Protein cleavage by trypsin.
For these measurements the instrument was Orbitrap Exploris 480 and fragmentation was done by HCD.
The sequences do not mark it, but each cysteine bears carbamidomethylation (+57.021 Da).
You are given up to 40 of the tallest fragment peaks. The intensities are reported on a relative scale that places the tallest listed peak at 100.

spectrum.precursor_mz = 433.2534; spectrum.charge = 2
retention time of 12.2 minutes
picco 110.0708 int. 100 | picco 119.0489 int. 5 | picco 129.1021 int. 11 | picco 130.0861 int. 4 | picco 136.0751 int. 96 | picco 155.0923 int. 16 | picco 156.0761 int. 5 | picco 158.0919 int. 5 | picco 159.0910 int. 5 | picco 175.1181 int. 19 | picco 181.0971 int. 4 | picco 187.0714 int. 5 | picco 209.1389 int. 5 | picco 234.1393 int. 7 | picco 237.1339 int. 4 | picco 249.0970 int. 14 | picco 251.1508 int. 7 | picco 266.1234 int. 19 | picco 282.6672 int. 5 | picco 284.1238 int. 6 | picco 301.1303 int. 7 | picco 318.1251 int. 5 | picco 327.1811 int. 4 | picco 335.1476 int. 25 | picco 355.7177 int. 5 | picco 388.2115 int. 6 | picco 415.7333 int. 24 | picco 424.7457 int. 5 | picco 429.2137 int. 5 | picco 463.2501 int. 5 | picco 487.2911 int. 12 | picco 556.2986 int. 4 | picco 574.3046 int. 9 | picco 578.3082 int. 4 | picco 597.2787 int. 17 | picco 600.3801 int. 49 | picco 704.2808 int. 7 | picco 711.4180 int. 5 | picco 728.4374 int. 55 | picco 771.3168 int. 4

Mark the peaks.
175.1181 y1 +R, 487.2911 y4 +QAL, 600.3801 y5 +L, 728.4374 y6 +Q, 266.1234 b2 +HQ, 158.0919 y1-NH3, 711.4180 y6-NH3, 249.0970 b2-NH3, 110.0708 H immonium

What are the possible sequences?
HQLQALR (99%)